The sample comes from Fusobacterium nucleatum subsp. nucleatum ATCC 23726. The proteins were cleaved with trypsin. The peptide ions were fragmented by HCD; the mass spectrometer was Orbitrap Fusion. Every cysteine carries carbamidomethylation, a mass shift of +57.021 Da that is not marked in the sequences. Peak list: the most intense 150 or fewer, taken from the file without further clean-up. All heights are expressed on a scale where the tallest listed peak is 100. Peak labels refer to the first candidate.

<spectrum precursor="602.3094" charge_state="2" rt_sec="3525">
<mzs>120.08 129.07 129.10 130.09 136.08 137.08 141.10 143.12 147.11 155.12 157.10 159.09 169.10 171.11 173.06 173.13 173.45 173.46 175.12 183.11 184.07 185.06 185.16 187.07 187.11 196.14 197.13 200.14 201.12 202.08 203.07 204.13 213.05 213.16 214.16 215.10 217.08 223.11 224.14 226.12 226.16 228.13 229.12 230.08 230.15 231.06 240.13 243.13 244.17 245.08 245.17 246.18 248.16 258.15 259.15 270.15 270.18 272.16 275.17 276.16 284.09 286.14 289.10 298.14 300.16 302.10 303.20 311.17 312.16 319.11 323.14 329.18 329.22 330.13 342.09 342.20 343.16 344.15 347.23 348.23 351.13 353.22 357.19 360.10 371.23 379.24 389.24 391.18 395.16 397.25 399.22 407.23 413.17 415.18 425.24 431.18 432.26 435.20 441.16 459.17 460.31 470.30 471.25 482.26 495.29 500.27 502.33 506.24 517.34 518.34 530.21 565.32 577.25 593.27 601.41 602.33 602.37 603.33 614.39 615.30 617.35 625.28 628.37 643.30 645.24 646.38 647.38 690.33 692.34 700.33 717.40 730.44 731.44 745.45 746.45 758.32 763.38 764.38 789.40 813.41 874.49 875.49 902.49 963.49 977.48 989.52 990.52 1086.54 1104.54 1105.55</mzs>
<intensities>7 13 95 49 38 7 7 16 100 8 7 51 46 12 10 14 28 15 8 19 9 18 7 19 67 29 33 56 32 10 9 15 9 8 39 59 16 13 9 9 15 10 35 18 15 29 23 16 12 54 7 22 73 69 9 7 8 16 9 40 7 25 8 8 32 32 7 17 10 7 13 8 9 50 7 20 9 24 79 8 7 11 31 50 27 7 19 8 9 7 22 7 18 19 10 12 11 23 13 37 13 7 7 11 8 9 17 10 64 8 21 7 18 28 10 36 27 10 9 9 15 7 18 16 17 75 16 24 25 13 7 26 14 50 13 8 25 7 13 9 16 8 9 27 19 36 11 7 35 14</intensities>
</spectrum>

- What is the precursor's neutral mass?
  Evaluating 2 × (m/z − 1.00728) gives 1202.604 Da.

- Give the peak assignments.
  147.11 [y1], 248.16 [y2], 347.23 [y3], 460.31 [y4], 517.34 [y5], 646.38 [y6], 745.45 [y7], 874.49 [y8], 989.52 [y9], 1104.54 [y10], 215.10 [b2], 330.13 [b3], 459.17 [b4], 129.10 [y1-H2O], 130.09 [y1-NH3], 230.15 [y2-H2O], 329.22 [y3-H2O], 628.37 [y6-H2O], 1086.54 [y10-H2O], 441.16 [b4-H2O], 187.11 [a2], 431.18 [a4], 270.18 [internal-GIV], 286.14 [internal-VEG], 300.16 [internal-EGI], 342.09 [internal-DDE-H2O], 344.15 [internal-DEV], 360.10 [internal-DDE], 371.23 [internal-GIVT], 399.22 [internal-VEGI], 415.18 [internal-EVEG], 348.23 [y3 M+1], 518.34 [y5 M+1], 647.38 [y6 M+1], 746.45 [y7 M+1], 875.49 [y8 M+1], 990.52 [y9 M+1], 1105.55 [y10 M+1]

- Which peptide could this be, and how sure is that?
  - VDDEVEGIVTK | very high
Probable co-eluting peptide: NDNKLDLLEK, 2+, precursor 601.32. Ions: 230.08 [b2], 276.16 [y2], 389.24 [y3], 502.33 [y4], 617.35 [y5], 700.33 [b6], 730.44 [y6], 813.41 [b7]